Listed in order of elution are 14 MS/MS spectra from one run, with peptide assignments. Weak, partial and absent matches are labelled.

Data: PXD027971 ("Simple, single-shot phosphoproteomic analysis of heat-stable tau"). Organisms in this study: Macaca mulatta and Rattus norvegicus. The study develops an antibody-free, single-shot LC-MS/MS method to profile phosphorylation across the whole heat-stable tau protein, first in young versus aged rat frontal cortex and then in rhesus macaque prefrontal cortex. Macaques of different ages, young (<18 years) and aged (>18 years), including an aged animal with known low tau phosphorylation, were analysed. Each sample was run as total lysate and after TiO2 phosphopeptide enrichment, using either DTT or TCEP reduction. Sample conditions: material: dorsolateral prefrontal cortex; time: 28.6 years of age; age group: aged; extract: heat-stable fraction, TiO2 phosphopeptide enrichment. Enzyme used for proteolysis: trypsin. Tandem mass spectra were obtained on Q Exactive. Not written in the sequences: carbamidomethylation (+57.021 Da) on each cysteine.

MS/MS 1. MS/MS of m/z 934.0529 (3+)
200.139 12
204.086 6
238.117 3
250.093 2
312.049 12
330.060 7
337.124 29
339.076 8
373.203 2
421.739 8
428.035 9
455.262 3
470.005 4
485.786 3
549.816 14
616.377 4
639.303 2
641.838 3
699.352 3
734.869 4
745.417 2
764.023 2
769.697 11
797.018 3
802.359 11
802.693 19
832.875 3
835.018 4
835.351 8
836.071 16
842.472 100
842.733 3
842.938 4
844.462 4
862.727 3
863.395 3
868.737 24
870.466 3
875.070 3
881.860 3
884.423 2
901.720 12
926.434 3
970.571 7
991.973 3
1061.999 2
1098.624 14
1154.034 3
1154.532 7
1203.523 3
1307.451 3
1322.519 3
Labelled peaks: 842.472 y8, 549.816 y11²⁺, 1098.624 y11, 200.139 b2, 421.739 y8²⁺, 970.571 y9, 616.377 y6, 734.869 y15-H3PO4²⁺, 699.352 y14-H3PO4²⁺, 1322.519 b13-H3PO4, 641.838 y13-H3PO4²⁺, 485.786 y9²⁺, 455.262 b5, 745.417 y7, 639.303 b7-H3PO4
Putative peptide: KAPSAS(+79.97)DS(+79.97)DSKADS(+79.97)DGAKPETVAVAR
Certainty: 40%
Alternative assignments: KAPSAS(+79.97)DSDS(+79.97)KADS(+79.97)DGAKPETVAVAR - 25%; KAPSASDS(+79.97)DS(+79.97)KADS(+79.97)DGAKPETVAVAR - 15%
The fragments leave the site open.

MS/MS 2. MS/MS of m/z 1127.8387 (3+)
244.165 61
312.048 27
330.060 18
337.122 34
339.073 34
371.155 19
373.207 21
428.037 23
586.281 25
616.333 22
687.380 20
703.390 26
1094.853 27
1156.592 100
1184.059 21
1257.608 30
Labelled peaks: 1156.592 y12, 244.165 y2, 1257.608 y13, 1094.853 precursor-H3PO4³⁺, 616.333 y6, 1184.059 y25-H3PO4²⁺, 687.380 y7
Putative peptide: SDGAPASDSKPGSSEAAPSS(+79.97)KETPAATEAPSSTPK as its M+1 isotope
Certainty: 10%
Alternative assignments: SDGAPASDSKPGSSEAAPS(+79.97)SKETPAATEAPSSTPK as its M+1 isotope - 10%; SDGAPASDSKPGSSEAAPSSKET(+79.97)PAATEAPSSTPK as its M+1 isotope - 10%; SDGAPASDSKPGSS(+79.97)EAAPSSKETPAATEAPSSTPK as its M+1 isotope - 10%
The fragments leave the site open.

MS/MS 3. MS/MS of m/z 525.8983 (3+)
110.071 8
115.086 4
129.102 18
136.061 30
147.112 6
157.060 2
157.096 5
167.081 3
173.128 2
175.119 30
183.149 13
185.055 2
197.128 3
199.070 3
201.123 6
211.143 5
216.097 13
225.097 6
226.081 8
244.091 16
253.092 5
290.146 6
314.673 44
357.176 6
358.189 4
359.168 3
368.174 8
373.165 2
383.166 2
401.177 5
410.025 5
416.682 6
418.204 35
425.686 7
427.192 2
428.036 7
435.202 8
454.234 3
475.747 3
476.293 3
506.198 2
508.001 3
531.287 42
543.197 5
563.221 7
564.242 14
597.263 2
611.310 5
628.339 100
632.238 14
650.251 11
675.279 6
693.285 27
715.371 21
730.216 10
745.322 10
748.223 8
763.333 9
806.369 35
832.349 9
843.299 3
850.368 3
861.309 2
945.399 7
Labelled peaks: 628.339 y5, 314.673 y5²⁺, 531.287 y4, 418.204 y3, 175.119 y1, 715.371 y6, 244.091 int(QD), 183.149 int(PL-CO), 216.097 int(QD-CO), 650.251 b7-H3PO4, 730.216 b7-H2O, 763.333 b8-H3PO4, 110.071 imm H, 748.223 b7, 563.221 b6-H3PO4, 425.686 b9-H3PO4²⁺, 225.097 int(SH), 357.176 int(LQD), 290.146 y2, 201.123 int(SL), 401.177 y3-NH3, 611.310 y5-NH3, 211.143 int(PL), 253.092 int(HD), 358.189 y6²⁺, 850.368 b9-H3PO4, 843.299 b8-H2O, 167.081 b2-H3PO4, 173.128 int(SL-CO), 861.309 b8, 506.198 b5-H3PO4
Putative peptide: S(+79.97)PSHDGSLSPLQDR
Certainty: 85%
Alternative assignments: SPS(+79.97)HDGSLSPLQDR - 10%
The fragments leave the site open.
Modified residues: phosphorylation on S1
Matched intensity: 62%
Bond coverage: 7 of 13

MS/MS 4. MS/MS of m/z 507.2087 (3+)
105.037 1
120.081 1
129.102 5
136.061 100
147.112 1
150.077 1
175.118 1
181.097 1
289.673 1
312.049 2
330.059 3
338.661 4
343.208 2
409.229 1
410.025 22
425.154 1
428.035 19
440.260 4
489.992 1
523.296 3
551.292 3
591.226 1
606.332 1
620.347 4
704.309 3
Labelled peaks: 620.347 y6-H3PO4, 440.260 y4, 704.309 b6-H3PO4, 523.296 y5-H3PO4, 343.208 y3, 175.118 y1, 425.154 b3, 591.226 b5-H3PO4
Putative peptide: S(+79.97)RTPS(+79.97)LPT(+79.97)PPAR
Certainty: 45%
Alternative assignments: SRT(+79.97)PS(+79.97)LPT(+79.97)PPAR - 40%
The fragments leave the site open.
Source protein: Microtubule-associated protein tau (MAPT, P57786)
Residues: 228-239
Taxon: Macaca mulatta

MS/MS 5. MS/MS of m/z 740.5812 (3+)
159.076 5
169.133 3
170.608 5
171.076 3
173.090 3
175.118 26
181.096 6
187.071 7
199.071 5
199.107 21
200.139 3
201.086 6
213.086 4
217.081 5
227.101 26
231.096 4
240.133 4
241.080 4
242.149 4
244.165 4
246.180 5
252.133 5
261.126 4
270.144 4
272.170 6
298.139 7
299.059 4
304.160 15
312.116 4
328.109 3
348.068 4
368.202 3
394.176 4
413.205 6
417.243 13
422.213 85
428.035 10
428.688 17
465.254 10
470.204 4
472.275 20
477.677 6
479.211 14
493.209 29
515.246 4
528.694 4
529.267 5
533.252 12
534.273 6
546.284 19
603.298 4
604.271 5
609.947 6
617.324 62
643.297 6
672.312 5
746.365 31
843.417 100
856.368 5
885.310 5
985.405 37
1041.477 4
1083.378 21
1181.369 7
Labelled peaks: 843.417 y7, 422.213 y7²⁺, 617.324 y5, 746.365 y6, 227.101 int(EP), 175.118 y1, 199.107 int(EP-CO), 546.284 y4, 304.160 y2, 417.243 y3, 465.254 b5, 298.139 int(PEA), 534.273 b6-H3PO4, 201.086 int(EA), 413.205 y7-H2O²⁺, 252.133 int(GPP), 1041.477 y9-H3PO4, 173.090 int(EA-CO), 368.202 b4
Putative peptide: GRGPPS(+79.97)S(+79.97)S(+79.97)DS(+79.97)EPEAELER
Certainty: 98%
Alternative assignments: none found
Modified residues: phosphorylation on S6, phosphorylation on S7, phosphorylation on S8 and phosphorylation on S10
Matched intensity: 58%
Bond coverage: 9 of 17

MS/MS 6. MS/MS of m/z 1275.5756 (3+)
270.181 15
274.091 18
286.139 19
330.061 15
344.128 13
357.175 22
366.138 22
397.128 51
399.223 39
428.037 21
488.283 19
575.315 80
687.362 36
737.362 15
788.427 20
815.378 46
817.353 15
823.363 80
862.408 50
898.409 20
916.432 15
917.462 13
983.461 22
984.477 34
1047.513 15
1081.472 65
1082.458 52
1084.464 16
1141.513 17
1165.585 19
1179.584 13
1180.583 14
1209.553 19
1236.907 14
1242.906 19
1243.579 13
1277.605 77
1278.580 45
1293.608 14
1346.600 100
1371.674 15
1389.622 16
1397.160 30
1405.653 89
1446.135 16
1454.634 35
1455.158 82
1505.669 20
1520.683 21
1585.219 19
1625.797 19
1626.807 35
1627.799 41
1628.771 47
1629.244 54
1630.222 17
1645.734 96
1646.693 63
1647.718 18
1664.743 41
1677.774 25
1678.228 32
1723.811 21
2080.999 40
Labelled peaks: 1346.600 y11, 1645.734 y14, 1405.653 y26-H3PO4²⁺, 823.363 y14²⁺, 1081.472 y9, 1628.771 y30-H3PO4²⁺, 815.378 b8, 2080.999 b21-H3PO4, 399.223 b4, 1454.634 y26²⁺, 1678.228 b32-H2O²⁺, 357.175 int(GVEA), 1520.683 y28-H3PO4²⁺, 898.409 b9-H2O, 1209.553 y10, 1585.219 y29-H3PO4²⁺, 286.139 int(GVE), 1446.135 y26-NH3²⁺, 270.181 b3, 737.362 y6, 916.432 b9
Putative peptide: IGVEASEETPQTSLSSARPGT(+79.97)PSDHQSQEASQFER as its M+1 isotope
Certainty: 40%
Alternative assignments: IGVEASEETPQTS(+79.97)LSSARPGTPSDHQSQEASQFER as its M+1 isotope - 15%; IGVEASEETPQTSLS(+79.97)SARPGTPSDHQSQEASQFER as its M+1 isotope - 15%; IGVEASEETPQTSLSS(+79.97)ARPGTPSDHQSQEASQFER as its M+1 isotope - 10%
The fragments leave the site open.

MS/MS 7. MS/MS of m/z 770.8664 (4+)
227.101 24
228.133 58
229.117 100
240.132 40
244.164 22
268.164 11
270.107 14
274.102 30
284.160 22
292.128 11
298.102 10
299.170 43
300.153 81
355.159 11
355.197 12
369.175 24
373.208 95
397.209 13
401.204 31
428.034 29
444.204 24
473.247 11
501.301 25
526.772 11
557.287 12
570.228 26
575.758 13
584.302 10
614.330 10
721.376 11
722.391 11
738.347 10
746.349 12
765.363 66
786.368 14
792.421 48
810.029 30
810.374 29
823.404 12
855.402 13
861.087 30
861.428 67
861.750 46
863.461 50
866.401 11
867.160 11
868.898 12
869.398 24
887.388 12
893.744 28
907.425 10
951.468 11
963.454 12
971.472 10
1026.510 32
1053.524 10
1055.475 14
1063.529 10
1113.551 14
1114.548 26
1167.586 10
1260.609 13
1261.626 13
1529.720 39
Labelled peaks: 229.117 b2, 373.208 y3, 300.153 b3, 861.428 b18-H3PO4²⁺, 765.363 y13²⁺, 863.461 y7, 792.421 y6, 1529.720 y13, 1026.510 y8, 401.204 b4, 893.744 y24³⁺, 1114.548 y9 13C, 501.301 y4, 227.101 int(PE), 270.107 int(PGD), 1113.551 y9, 1260.609 y10, 397.209 int(PGLE), 557.287 y9²⁺, 355.197 y3-H2O, 268.164 int(PGL), 292.128 int(YQ), 971.472 y18-H3PO4²⁺
Putative peptide: DLATPGLEKDS(+79.97)GGKTPGDFSYAYQKPEK as its M+1 isotope
Certainty: 50%
Alternative assignments: DLATPGLEKDSGGKT(+79.97)PGDFSYAYQKPEK as its M+1 isotope - 40%
The fragments leave the site open.

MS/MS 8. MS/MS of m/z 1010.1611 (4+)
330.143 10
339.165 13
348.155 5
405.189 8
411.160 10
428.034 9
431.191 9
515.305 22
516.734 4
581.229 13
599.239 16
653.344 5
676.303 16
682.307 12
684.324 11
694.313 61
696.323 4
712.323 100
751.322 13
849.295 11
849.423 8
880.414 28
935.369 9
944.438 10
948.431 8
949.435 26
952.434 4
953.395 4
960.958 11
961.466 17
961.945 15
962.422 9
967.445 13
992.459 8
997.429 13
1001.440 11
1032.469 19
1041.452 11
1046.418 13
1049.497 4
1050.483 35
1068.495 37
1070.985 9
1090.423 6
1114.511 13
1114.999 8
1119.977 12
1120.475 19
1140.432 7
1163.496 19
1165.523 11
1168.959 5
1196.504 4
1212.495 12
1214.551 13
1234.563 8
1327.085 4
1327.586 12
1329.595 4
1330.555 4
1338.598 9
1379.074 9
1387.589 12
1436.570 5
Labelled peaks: 712.323 b7, 694.313 b7-H2O, 1068.495 b11, 1050.483 b11-H2O, 880.414 b9, 949.435 b10-H2O, 515.305 y4, 599.239 b6, 967.445 b10, 581.229 b6-H2O, 1046.418 y18-H3PO4²⁺, 751.322 y6-H3PO4, 682.307 y5, 1212.495 y22-H3PO4²⁺, 684.324 a7, 849.295 y6, 411.160 b4, 330.143 int(PSY-H2O), 1114.999 b23-H3PO4²⁺, 405.189 b8²⁺, 1234.563 b13-H2O, 1168.959 y21-H3PO4²⁺, 1436.570 y26-H3PO4²⁺, 348.155 int(PSY), 953.395 y8-H3PO4
Putative peptide: GEHSSTLPASTPSYTSGTSPTS(+79.97)LSSLEEDSDS(+79.97)S(+79.97)PSRR
Certainty: 20%
Alternative assignments: GEHSSTLPASTPSYTSGTSPTSLS(+79.97)SLEEDSDS(+79.97)S(+79.97)PSRR - 20%; GEHSSTLPASTPSYTSGTSPTSLSS(+79.97)LEEDSDS(+79.97)S(+79.97)PSRR - 15%; GEHSSTLPASTPSYTSGTSPT(+79.97)SLSSLEEDSDS(+79.97)S(+79.97)PSRR - 10%
The fragments leave the site open.

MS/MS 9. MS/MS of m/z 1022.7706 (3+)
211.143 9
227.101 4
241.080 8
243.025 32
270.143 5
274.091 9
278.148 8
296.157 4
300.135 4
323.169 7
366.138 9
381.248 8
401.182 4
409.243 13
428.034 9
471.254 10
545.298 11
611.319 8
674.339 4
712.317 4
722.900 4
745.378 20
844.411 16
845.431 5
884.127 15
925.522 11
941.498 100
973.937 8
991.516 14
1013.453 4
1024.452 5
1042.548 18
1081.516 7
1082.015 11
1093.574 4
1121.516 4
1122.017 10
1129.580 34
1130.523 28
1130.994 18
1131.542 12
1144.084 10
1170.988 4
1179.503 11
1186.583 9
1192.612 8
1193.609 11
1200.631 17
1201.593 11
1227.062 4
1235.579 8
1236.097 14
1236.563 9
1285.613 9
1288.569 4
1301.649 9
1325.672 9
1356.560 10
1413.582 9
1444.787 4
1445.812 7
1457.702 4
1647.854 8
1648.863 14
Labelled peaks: 941.498 y8, 1129.580 y10, 745.378 y6, 1042.548 y9, 1200.631 y11, 409.243 int(PTPI), 545.298 y4, 1179.503 y21-H3PO4²⁺, 471.254 y8²⁺, 1301.649 y12, 278.148 int(PTP-H2O), 611.319 b6, 270.143 int(APT), 674.339 y5, 401.182 b4, 1457.702 y14-H3PO4, 296.157 int(PTP), 300.135 b3
Putative peptide: MAPTPIPTRS(+79.97)PS(+79.97)DS(+79.97)STASTPVAEQIER
Certainty: 20%
Alternative assignments: MAPTPIPTRS(+79.97)PS(+79.97)DSS(+79.97)TASTPVAEQIER - 15%; MAPTPIPT(+79.97)RS(+79.97)PSDS(+79.97)STASTPVAEQIER - 15%; MAPTPIPT(+79.97)RS(+79.97)PSDSS(+79.97)TASTPVAEQIER - 10%
The fragments leave the site open.

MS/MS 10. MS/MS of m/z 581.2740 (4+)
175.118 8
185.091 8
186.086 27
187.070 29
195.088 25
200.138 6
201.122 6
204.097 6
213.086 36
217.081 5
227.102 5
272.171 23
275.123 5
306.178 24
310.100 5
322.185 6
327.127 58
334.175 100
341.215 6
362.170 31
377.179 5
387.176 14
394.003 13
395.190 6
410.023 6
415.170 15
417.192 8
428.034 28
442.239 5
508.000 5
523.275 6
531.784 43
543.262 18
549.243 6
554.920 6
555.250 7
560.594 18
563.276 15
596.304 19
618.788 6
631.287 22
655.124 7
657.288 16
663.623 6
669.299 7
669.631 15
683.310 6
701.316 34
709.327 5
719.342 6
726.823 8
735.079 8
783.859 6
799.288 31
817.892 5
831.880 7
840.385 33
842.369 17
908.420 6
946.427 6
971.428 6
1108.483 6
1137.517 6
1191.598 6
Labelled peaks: 327.127 int(NPD), 840.385 b15²⁺, 187.070 y2-NH3, 186.086 y2-H2O, 195.088 b2, 631.287 b17³⁺, 543.262 b5, 560.594 b15³⁺, 842.369 b8, 415.170 b4, 669.631 b18³⁺ 13C, 387.176 a4, 726.823 b13²⁺, 831.880 b15-NH3²⁺, 669.299 b18³⁺, 204.097 y2, 946.427 b17²⁺, 618.788 b11²⁺, 1108.483 b10
Putative peptide: HGGYKPSDEHKTDLNPDNLQG
Certainty: 99%
Alternative assignments: none found
Modified residues: none
Matched intensity: 36%
Bond coverage: 11 of 20
Source protein: Creatine kinase B-type (CKB, A0A5F8ARU4)
Residues: 97-117
Taxon: Macaca mulatta

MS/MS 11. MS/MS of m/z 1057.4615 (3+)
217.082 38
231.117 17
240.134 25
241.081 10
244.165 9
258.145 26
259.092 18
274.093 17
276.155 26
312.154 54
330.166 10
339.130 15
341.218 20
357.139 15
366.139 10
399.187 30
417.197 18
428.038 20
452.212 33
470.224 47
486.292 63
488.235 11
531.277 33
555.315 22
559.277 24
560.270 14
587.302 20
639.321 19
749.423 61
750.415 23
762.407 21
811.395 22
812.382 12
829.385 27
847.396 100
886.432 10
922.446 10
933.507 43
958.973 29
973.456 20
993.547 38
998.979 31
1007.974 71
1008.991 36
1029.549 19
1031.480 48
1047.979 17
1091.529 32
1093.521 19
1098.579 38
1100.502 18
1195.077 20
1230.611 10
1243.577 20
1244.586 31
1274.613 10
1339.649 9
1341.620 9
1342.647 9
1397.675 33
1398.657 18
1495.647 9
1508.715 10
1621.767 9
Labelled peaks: 847.396 y7, 486.292 y4, 749.423 y7-H3PO4, 312.154 b3-H2O, 1031.480 y9, 470.224 b5-H2O, 933.507 y9-H3PO4, 217.082 b2, 1098.579 b12-H3PO4, 1397.675 y13-H3PO4, 399.187 b4-H2O, 829.385 y7-H2O, 276.155 y2, 258.145 y2-H2O, 555.315 y5-H3PO4, 587.302 b6, 1029.549 b11, 417.197 b4, 1100.502 y10-H3PO4, 488.235 b5, 330.166 b3, 1495.647 y13
Putative peptide: DTISAVSGGKLS(+79.97)PSKS(+79.97)PSLS(+79.97)PSPPS(+79.97)PLEK
Certainty: 95%
Alternative assignments: none found
Modified residues: phosphorylation on S12, phosphorylation on S16, phosphorylation on S20 and phosphorylation on S25
Matched intensity: 47%
Bond coverage: 11 of 28

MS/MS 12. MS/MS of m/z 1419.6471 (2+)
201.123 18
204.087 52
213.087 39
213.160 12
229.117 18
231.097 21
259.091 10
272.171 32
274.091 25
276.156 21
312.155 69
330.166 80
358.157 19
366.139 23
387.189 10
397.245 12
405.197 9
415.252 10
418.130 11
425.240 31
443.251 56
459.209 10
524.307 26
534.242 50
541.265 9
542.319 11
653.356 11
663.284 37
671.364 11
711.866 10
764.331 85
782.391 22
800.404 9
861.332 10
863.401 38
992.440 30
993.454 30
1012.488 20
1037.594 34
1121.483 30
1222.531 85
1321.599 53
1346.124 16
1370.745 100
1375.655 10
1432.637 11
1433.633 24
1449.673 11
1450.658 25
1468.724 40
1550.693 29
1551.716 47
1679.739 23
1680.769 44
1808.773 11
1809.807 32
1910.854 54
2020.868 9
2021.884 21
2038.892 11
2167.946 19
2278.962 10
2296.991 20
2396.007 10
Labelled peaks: 764.331 y6, 1222.531 y10, 330.166 b3, 312.155 b3-H2O, 443.251 b4, 1321.599 y11, 534.242 y4, 213.087 b2-H2O, 863.401 y7, 663.284 y5, 425.240 b4-H2O, 1121.483 y9, 992.440 y8, 1550.693 y13, 524.307 b5-H2O, 1679.739 y14, 782.391 b7-H2O, 2021.884 y17-NH3, 231.097 b2, 276.156 y2, 2296.991 y19, 1012.488 b9-H2O, 2167.946 y18, 201.123 int(TV), 229.117 int(VE), 1346.124 y23-H2O²⁺, 213.160 int(VI), 653.356 b6-H2O, 1449.673 y12, 671.364 b6, 2038.892 y17, 1432.637 y12-NH3, 542.319 b5, 1808.773 y15, 387.189 y3-H2O, 2278.962 y19-H2O, 2396.007 y20, 459.209 int(VTEE), 259.091 int(EE), 415.252 a4, 2020.868 y17-H2O, 800.404 b7, 405.197 y3
Putative peptide: ETVIVEEQ(+0.98)TEETQVTEEVTEEEEK
Certainty: 45%
Alternative assignments: ETVIVEEQTEETQ(+0.98)VTEEVTEEEEK - 35%
The fragments leave the site open.

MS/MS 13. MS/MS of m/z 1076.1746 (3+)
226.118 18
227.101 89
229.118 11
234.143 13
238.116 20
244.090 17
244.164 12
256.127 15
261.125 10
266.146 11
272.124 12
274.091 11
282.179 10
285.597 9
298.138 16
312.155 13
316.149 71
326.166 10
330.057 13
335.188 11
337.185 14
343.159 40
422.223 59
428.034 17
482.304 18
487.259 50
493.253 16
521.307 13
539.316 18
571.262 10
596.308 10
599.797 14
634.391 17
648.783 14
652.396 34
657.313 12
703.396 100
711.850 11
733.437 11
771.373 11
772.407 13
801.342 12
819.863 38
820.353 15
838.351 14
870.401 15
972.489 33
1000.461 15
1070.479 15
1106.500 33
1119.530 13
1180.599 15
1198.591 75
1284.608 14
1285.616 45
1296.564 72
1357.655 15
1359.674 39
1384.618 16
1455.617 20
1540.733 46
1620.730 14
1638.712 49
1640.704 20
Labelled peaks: 703.396 y7, 227.101 int(PE), 1198.591 y12-H3PO4, 1296.564 y12, 422.223 y4, 1638.712 y16, 1540.733 y16-H3PO4, 1285.616 y13-H3PO4, 343.159 int(PSAS), 1359.674 b14, 819.863 y16²⁺, 652.396 b7, 972.489 y10-H3PO4, 238.116 int(TGP-H2O), 539.316 b6, 634.391 b7-H2O, 493.253 y5, 298.138 int(PEA), 256.127 int(TGP), 1070.479 y10, 870.401 y8, 1620.730 y16-H2O, 648.783 y12²⁺, 599.797 y12-H3PO4²⁺, 772.407 y8-H3PO4, 521.307 b6-H2O, 234.143 y2, 335.188 y3, 282.179 int(PLA)
Putative peptide: ATGPVLISTADFEGPMPSASPEAES(+79.97)PLASTSK as its M+1 isotope
Certainty: 90%
Alternative assignments: none found
Modified residues: phosphorylation on S25
Matched intensity: 62%
Bond coverage: 12 of 31

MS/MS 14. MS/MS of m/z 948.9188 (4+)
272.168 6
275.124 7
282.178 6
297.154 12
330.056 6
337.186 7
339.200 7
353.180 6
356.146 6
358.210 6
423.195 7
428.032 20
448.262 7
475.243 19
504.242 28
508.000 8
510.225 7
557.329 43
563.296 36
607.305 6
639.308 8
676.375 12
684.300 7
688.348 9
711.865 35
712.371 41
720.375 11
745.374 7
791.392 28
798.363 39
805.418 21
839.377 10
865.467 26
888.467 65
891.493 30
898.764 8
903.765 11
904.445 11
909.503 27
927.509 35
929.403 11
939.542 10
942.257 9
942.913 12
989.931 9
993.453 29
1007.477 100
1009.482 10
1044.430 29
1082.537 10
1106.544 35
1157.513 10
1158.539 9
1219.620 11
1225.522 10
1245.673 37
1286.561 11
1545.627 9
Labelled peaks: 1007.477 y9, 557.329 y5, 1106.544 b11, 993.453 b10, 791.392 b8, 504.242 y9²⁺, 909.503 y9-H3PO4, 1219.620 b12, 720.375 b7, 839.377 y7, 510.225 b5, 423.195 b4, 282.178 int(PLA)
Putative peptide: GHDLSPLASDILTNTS(+79.97)GSMDEGDDYLPATT(+79.97)PALEK as its M+1 isotope
Certainty: 20%
Alternative assignments: GHDLSPLASDILTNTSGS(+79.97)MDEGDDYLPATT(+79.97)PALEK as its M+1 isotope - 15%; GHDLSPLASDILTNT(+79.97)SGSMDEGDDYLPATT(+79.97)PALEK as its M+1 isotope - 10%; GHDLSPLASDILT(+79.97)NTSGSMDEGDDYLPATT(+79.97)PALEK as its M+1 isotope - 10%
The fragments leave the site open.